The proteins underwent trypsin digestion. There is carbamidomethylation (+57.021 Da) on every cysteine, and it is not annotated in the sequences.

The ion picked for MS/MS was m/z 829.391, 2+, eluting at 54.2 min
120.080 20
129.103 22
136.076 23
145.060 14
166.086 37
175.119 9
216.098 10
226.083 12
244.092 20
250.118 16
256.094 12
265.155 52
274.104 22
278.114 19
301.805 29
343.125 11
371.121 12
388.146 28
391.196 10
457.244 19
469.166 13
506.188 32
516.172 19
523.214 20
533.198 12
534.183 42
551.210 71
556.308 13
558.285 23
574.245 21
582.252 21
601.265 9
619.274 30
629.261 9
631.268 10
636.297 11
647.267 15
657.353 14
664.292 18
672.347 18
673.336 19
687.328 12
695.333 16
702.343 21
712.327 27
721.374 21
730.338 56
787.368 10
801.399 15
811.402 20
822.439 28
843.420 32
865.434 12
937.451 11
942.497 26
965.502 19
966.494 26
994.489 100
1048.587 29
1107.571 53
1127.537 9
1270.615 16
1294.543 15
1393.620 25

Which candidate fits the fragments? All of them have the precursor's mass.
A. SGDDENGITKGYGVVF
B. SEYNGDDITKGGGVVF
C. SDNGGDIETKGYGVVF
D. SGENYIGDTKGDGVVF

Selected: D, SGENYIGDTKGDGVVF. Totals of matched b and y ions: 6 for A, 7 for B, 5 for C and 16 for D.

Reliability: 0.99
Fragment annotation:
- Imm-F, 120.080
- Imm-Y, 136.076
- b2, 145.060
- y1, 166.086
- int(EN-28), 216.098
- int(EN-18), 226.083
- int(EN), 244.092
- int(NY-28), 250.118
- b3-18, 256.094
- y2, 265.155
- b3, 274.104
- int(NY), 278.114
- b4-17, 371.121
- b4, 388.146
- int(NYI), 391.196
- a5, 523.214
- b5-18, 533.198
- b5-17, 534.183
- b5, 551.210
- b12^2+, 619.274
- a6, 636.297
- b6-17, 647.267
- b6, 664.292
- y7, 721.374
- y8, 822.439
- y9, 937.451
- y10, 994.489
- y11, 1107.571
- y12, 1270.615
- b13, 1294.543
- b14, 1393.620